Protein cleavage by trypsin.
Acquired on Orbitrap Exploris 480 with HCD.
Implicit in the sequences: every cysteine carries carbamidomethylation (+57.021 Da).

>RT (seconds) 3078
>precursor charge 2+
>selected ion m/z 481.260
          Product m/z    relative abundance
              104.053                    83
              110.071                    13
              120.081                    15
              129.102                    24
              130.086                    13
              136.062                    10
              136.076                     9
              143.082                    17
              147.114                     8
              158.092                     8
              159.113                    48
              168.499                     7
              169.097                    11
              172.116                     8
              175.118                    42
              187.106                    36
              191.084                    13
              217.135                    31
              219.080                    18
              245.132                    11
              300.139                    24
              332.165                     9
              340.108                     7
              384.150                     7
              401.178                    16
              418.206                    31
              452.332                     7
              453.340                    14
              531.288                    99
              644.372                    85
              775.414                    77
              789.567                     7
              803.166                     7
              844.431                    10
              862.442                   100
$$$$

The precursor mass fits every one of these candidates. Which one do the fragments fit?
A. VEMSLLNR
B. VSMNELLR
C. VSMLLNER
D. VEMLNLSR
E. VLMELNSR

C, which is VSMLLNER. Series b and y, matched ions: 2 for A, 5 for B, 7 for C, 2 for D and 2 for E.

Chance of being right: 99%
Annotation:
175.118: y1
418.206: y3
531.288: y4
644.372: y5
775.414: y6
862.442: y7
187.106: b2
158.092: y1-NH3
401.178: y3-NH3
844.431: y7-H2O
169.097: b2-H2O
300.139: b3-H2O
159.113: a2
191.084: SM-CO internal
217.135: ML-CO internal
219.080: SM internal
245.132: ML internal
332.165: SML internal
104.053: immonium M